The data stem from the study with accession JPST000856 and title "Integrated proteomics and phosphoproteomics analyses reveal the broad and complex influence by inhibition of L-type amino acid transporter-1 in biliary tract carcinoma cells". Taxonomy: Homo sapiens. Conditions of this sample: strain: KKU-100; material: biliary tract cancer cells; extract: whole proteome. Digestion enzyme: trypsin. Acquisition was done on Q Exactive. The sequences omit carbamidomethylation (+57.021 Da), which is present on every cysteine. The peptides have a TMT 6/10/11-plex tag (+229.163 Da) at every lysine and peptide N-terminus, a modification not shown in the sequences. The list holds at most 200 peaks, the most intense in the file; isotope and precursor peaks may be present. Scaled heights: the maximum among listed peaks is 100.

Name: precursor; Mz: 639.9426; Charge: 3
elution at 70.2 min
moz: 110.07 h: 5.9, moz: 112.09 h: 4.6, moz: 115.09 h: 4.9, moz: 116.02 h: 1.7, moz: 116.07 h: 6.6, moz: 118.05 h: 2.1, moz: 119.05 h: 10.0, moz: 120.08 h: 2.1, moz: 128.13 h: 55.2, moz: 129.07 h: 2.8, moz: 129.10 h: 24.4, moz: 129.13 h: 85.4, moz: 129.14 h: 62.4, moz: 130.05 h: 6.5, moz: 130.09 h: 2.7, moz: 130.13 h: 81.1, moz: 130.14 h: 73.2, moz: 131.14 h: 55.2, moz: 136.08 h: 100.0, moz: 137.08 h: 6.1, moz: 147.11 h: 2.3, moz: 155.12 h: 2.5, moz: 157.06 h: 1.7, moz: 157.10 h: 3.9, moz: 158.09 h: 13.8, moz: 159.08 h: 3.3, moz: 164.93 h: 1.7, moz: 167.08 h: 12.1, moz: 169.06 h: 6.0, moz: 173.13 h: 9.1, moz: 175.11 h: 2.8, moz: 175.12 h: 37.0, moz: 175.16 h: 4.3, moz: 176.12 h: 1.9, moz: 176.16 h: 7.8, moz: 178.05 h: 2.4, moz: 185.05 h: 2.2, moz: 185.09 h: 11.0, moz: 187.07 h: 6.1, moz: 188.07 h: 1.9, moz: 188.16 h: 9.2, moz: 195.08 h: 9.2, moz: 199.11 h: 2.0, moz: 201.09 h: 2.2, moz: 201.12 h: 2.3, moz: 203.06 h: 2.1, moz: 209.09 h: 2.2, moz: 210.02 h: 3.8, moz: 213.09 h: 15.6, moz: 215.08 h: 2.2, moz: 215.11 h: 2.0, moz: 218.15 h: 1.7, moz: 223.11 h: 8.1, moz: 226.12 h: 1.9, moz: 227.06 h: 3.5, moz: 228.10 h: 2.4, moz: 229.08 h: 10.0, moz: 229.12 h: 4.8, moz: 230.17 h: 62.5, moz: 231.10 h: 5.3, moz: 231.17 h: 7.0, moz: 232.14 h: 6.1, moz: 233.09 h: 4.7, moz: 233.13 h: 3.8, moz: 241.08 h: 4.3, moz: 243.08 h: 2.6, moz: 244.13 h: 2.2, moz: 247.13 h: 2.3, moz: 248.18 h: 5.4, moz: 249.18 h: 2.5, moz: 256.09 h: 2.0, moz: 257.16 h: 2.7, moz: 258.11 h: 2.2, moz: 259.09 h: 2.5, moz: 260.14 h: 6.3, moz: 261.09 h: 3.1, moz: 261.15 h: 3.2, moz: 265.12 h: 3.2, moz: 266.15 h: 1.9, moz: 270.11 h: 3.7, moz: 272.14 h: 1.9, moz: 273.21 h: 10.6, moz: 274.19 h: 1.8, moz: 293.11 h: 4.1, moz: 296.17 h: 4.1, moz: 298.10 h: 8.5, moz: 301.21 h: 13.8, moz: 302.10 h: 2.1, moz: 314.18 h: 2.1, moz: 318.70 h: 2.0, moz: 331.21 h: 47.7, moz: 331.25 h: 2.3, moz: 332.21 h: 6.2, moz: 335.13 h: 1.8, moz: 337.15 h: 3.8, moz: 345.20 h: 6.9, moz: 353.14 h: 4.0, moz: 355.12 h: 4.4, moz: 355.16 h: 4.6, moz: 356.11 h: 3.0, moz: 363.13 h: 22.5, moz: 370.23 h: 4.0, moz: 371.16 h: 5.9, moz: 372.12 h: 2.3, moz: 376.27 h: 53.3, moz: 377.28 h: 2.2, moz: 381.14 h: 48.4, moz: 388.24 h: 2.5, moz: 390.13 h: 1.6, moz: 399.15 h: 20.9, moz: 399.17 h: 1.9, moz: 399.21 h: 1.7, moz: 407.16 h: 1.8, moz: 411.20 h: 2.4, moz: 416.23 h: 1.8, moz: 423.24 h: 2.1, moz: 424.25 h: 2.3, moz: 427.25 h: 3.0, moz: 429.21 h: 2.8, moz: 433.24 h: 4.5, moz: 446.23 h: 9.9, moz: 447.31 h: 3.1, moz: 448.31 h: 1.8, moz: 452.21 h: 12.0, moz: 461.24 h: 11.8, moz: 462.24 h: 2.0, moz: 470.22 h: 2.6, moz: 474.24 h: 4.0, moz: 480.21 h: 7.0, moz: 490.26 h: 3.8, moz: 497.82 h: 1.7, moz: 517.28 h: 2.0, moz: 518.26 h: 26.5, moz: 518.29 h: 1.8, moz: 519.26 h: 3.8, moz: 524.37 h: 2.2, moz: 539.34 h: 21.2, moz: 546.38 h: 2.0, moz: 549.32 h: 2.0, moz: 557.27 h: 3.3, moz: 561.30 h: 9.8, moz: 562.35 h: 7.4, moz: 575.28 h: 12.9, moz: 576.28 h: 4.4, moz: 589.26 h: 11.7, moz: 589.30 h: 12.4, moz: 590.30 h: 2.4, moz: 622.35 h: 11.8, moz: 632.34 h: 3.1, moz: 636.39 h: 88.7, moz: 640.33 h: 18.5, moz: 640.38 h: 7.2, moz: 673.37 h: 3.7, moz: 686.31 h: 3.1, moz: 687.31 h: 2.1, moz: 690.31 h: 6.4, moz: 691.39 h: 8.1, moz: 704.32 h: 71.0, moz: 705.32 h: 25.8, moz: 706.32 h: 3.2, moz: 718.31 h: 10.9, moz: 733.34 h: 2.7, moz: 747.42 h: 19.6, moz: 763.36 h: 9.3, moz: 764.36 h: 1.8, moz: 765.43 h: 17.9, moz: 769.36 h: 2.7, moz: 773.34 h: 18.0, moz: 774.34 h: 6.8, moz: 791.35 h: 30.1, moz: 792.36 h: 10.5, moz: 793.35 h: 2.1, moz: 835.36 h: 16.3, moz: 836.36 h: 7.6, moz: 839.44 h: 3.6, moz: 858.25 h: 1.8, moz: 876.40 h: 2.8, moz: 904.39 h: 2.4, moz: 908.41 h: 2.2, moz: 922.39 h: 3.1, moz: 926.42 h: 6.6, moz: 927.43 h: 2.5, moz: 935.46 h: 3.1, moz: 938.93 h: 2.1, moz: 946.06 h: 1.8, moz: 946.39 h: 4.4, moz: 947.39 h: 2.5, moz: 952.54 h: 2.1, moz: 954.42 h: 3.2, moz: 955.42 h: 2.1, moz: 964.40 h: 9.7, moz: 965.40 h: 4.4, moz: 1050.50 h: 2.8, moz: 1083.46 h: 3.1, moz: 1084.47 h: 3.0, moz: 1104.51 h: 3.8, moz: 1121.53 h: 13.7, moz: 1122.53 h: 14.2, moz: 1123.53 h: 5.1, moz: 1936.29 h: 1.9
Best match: ACGADSYEMEEDGVR (confident)
Molecular formula: C74[13C]4H121N20[15N]O31S2 | Theoretical neutral mass: 1916.8083 Da | Intensity explained: 55% | Neutral mass: 1916.806 Da | Order not fixed by the main ion series: M9-E10
Annotation: imm(R-17) at 112.09; tag reporter at 128.13; tag reporter at 129.13; tag reporter at 129.14; tag reporter at 130.13; tag reporter at 130.14; tag reporter at 131.14; imm(Y) at 136.08; imm(Y) isotope at 137.08; y1-17 at 158.09; y1 at 175.12; y1 isotope at 176.12; intact tag at 230.17; intact tag isotope at 231.17; y2-17 at 257.16; a1 at 273.21; y2 at 274.19; b1 at 301.21; int EDG at 302.10; y3-17 at 314.18; y3 at 331.21; y3 isotope at 332.21; int EME-18 at 372.12; int EME at 390.13; y4-17 at 429.21; a2 at 433.24; y4 at 446.23; b2 at 461.24; b2 isotope at 462.24; a3 at 490.26; b3 at 518.26; b3 isotope at 519.26; y5-18 at 557.27; a4 at 561.30; y5 at 575.28; y5 isotope at 576.28; b4 at 589.30; b4 isotope at 590.30; b5-18 at 686.31; b5-18 isotope at 687.31; b5 at 704.32; b5 isotope at 705.32; a6 at 763.36; a6 isotope at 764.36; b6-18 at 773.34; b6-18 isotope at 774.34; b6 at 791.35; b6 isotope at 792.36; y7 at 835.36; y7 isotope at 836.36; a7 at 926.42; a7 isotope at 927.43; y8-18 at 946.39; y8-18 isotope at 947.39; b7 at 954.42; b7 isotope at 955.42; y8 at 964.40; y8 isotope at 965.40; b8 at 1083.46; b8 isotope at 1084.47